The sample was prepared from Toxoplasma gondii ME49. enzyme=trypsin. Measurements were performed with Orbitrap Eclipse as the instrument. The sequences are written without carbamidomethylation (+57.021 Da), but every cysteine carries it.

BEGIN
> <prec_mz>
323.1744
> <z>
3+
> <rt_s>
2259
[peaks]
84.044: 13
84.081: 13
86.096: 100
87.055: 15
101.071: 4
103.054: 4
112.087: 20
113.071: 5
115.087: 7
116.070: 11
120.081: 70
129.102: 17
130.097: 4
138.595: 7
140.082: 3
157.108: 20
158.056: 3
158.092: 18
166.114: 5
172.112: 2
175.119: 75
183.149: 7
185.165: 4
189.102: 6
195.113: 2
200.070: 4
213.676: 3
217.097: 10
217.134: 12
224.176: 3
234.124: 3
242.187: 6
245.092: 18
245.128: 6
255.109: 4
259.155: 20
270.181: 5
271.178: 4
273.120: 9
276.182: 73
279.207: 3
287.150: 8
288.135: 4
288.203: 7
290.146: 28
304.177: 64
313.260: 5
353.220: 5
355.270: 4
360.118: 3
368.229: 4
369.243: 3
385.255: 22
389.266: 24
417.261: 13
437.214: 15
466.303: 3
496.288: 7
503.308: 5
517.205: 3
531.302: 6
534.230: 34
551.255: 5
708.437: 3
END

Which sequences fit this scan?
RFLNFDR, probability 0.99

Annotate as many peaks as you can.
86.096 -> imm L/I | 175.119 -> y1 | 276.182 -> a2 | 120.081 -> imm F | 304.177 -> b2 | 534.230 -> y4-NH3 | 290.146 -> y2 | 389.266 -> a3 | 157.108 -> y1-H2O | 112.087 -> imm R-NH3 | 158.092 -> y1-NH3 | 87.055 -> imm N | 437.214 -> y3 | 417.261 -> b3 | 273.120 -> y2-NH3 | 287.150 -> b2-NH3 | 531.302 -> b4 | 551.255 -> y4 | 503.308 -> a4

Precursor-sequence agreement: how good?
Taking 323.1751 as the calculated m/z, the error equals -2.2 ppm.

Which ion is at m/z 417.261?
The m/z 417.261 peak is b3, meaning the first 3 residues (RFL), charge 1+.